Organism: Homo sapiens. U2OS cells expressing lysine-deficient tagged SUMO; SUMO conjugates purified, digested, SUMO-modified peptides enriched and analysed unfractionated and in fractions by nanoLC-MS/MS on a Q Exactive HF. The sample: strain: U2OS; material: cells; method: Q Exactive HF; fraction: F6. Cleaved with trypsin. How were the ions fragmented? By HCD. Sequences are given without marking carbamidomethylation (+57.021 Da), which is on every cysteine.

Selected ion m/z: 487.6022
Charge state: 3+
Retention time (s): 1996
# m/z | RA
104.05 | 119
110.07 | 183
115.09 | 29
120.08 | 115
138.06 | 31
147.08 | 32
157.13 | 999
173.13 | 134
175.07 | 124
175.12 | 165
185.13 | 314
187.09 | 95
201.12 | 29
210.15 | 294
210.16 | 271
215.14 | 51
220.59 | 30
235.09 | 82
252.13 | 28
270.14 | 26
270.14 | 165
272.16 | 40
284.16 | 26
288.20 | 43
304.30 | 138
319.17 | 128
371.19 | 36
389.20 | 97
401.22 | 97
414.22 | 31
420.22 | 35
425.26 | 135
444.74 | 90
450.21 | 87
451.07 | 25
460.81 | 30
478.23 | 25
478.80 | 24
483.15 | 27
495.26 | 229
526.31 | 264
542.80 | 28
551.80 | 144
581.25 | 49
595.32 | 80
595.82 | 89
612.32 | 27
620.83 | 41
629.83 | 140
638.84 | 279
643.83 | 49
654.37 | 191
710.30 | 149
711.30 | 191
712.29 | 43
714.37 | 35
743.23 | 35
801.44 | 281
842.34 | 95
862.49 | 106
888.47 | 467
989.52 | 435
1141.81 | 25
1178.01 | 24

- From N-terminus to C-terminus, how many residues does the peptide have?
  13 amino acid residues.

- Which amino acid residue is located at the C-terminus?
  R = arginine.

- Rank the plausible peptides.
    ALSSLTSFQTHIR (confidence 0.99)

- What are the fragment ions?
  175.12 y1 | 288.20 y2 | 425.26 y3 | 526.31 y4 | 654.37 y5 | 801.44 y6 | 401.22 y6^2 | 888.47 y7 | 444.74 y7^2 | 989.52 y8 | 495.26 y8^2 | 551.80 y9^2 | 595.32 y10^2 | 638.84 y11^2 | 185.13 b2 | 272.16 b3 | 319.17 y5-NH3^2 | 542.80 y9-H2O^2 | 629.83 y11-H2O^2 | 157.13 a2 | 147.08 internal SS-CO | 173.13 internal LS-CO | 175.07 internal SS | 201.12 internal LS | 215.14 internal LT | 389.20 internal SSLT | 110.07 Imm-H | 120.08 Imm-F | 595.82 y10^2 isotope